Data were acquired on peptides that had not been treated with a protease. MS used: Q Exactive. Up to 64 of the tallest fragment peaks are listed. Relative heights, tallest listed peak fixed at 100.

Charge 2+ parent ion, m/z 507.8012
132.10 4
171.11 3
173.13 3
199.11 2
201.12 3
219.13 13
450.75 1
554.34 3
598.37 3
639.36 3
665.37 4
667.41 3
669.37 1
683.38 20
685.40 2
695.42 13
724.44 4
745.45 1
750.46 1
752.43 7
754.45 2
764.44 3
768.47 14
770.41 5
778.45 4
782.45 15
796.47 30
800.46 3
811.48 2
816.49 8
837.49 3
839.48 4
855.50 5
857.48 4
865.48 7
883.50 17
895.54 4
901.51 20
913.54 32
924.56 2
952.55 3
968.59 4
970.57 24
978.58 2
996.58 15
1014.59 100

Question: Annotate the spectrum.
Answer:
* 132.10 = y1
* 219.13 = y2
* 745.45 = y6
* 816.49 = y7
* 913.54 = y8
* 199.11 = b2
* 554.34 = b5
* 683.38 = b6
* 796.47 = b7
* 883.50 = b8
* 201.12 = y2-H2O
* 895.54 = y8-H2O
* 665.37 = b6-H2O
* 778.45 = b7-H2O
* 865.48 = b8-H2O
* 171.11 = a2
* 768.47 = a7
* 855.50 = a8
* 1014.59 = prec
* 695.42 = int(PARKEI)

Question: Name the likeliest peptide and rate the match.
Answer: TPARKEISL
Probability correct: 99%